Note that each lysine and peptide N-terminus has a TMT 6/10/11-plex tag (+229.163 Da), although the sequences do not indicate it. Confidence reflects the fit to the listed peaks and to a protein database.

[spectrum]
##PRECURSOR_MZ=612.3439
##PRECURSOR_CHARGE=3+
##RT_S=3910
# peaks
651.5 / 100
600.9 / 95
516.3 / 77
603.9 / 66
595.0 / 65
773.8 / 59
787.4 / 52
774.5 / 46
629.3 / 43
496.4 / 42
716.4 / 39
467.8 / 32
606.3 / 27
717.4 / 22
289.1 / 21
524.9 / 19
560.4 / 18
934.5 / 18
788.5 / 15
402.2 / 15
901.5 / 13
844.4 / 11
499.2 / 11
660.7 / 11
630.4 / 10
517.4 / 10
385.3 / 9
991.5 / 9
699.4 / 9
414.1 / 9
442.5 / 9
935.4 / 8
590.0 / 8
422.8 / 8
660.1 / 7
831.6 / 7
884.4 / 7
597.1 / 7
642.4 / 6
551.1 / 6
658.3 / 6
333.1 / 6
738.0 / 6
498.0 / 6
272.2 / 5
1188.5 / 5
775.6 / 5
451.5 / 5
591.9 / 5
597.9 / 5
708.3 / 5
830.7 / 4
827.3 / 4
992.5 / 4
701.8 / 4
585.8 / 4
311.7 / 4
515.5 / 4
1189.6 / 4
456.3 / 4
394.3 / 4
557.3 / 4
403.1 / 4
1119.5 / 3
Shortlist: {"LLTTEFGQSININR": "confident, 99%"}
Calculated mass: 1834.0152 Da; Error: -2.9 ppm; Share of listed intensity explained: 74%; Bond coverage: 11 of 13; From protein: E3 ubiquitin-protein ligase HERC2 (HERC2, O95714); Position in protein: 3781-3794; Protein's organism: Homo sapiens; Observed mass: 1834.010 Da; Order taken from the database: L1-L2, N13-R14
Assignments: y2 +NR 289.1 | y3 +I 402.2 | y4 +N 516.3 | y5 +I 629.3 | y6 +S 716.4 | y7 +Q 844.4 | y7++ 422.8 | y8 +G 901.5 | y8++ 451.5 | y9++ +F 524.9 | b2 +LL 456.3 | b3 +T 557.3 | b4 +T 658.3 | b5 +E 787.4 | b6 +F 934.5 | b6++ 467.8 | b7 +G 991.5 | b7++ 496.4 | b8 +Q 1119.5 | b8++ 560.4 | b9++ +S 603.9 | b10++ +I 660.7 | b12++ +NI 773.8 | y2-NH3 272.2 | y4-NH3 499.2 | y6-NH3 699.4 | y8-NH3 884.4 | y8-H2O++ 442.5 | y13-H2O++ 738.0 | b9-H2O++ 595.0 | b10-H2O++ 651.5 | b11-H2O++ 708.3 | precursor-H2O+++ 606.3 | y3 M+1 403.1 | y4 M+1 517.4 | b5 M+1 788.5 | b6 M+1 935.4 | b7 M+1 992.5

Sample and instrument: Derived from Homo sapiens. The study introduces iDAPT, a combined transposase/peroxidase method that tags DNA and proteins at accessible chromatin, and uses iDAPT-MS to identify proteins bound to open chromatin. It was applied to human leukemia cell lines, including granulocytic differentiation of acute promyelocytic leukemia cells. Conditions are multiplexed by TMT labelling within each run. Experimental condition: material: nuclear lysate; extract: streptavidin enrichment of biotin-tagged chromatin proteins. Enzyme: trypsin. Instrument = LTQ Orbitrap; fragmentation = CID. Fragments were measured at unit resolution, so match them within 0.5 m/z.